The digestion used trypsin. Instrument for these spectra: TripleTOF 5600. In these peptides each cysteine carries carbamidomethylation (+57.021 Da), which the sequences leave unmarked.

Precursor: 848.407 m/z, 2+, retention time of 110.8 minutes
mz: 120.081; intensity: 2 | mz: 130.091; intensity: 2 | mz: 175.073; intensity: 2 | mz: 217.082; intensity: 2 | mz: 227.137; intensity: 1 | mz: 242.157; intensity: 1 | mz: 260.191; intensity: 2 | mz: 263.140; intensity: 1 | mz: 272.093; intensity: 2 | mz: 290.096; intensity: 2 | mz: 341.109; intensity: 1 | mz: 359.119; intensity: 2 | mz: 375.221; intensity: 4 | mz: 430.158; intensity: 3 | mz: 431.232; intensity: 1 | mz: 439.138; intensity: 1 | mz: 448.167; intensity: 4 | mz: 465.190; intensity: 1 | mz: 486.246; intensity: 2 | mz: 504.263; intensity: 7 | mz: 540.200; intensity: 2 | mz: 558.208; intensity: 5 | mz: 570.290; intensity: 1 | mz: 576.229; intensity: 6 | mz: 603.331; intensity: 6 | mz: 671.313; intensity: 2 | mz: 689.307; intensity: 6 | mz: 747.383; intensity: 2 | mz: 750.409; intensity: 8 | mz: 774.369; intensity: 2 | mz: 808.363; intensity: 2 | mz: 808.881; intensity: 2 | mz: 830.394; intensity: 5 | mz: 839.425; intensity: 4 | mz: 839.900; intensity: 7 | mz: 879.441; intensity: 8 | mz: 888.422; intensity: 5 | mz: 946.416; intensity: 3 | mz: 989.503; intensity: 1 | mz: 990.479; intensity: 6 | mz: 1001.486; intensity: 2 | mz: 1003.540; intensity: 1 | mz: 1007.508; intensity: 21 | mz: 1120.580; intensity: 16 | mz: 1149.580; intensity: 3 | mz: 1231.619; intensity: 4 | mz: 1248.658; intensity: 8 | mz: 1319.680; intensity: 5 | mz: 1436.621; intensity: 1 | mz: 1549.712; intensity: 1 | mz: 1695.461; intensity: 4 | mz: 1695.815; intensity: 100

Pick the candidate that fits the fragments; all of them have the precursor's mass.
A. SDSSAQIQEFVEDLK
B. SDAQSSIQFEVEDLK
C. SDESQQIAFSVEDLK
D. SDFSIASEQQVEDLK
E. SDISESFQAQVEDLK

Answer: A (SDSSAQIQEFVEDLK). The b and y ion matches total 17 for A, 11 for B, 6 for C, 6 for D and 6 for E.

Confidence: confident, 99%
Matched peaks:
mz,ion
120.08,imm F
175.07,a2
272.09,b3-H2O
290.10,b3
359.12,b4-H2O
375.22,y3
430.16,b5-H2O
448.17,b5
504.26,y4
558.21,b6-H2O
576.23,b6
603.33,y5
671.31,b7-H2O
689.31,b7
747.38,y13++
750.41,y6
839.90,p-NH3++
879.44,y7
946.42,b9
989.50,y8-H2O
990.48,y8-NH3
1007.51,y8
1120.58,y9
1231.62,y10-NH3
1248.66,y10
1319.68,y11
1436.62,b13
1549.71,b14
1695.82,p